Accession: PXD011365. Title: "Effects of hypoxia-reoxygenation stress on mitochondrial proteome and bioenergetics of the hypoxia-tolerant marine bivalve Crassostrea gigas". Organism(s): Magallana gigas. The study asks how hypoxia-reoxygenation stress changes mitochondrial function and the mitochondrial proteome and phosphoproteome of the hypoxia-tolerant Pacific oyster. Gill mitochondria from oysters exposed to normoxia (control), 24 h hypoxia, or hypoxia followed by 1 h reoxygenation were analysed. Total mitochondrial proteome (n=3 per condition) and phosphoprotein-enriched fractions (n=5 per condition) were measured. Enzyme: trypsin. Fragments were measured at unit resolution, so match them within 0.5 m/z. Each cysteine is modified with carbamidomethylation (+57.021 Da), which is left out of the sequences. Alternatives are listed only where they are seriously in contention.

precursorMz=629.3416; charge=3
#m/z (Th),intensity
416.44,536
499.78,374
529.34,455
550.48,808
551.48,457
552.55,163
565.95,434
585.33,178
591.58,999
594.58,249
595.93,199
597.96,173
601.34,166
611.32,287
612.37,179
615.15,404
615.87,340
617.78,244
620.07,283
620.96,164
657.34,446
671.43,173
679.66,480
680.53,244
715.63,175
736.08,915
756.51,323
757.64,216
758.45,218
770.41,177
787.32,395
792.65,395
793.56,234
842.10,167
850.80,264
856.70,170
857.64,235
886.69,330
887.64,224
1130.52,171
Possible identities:
1. SVDQSGNVPFVVQIIQR (highly likely)
Bond coverage: 8 of 16
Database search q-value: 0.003
Specificity: one end was not made by the enzyme
Residues the ladder does not order: S1-V2, D3-V8, P9-V11
Matched peaks: 416.44 (y3), 529.34 (y4), 550.48 (y9 2+), 565.95 (b11 2+), 615.15 (b12 2+), 657.34 (y5), 679.66 (b13 2+), 736.08 (b14 2+), 756.51 (y6), 787.32 (b8), 792.65 (b15 2+), 850.80 (y15 2+), 856.70 (b16 2+), 1130.52 (b11)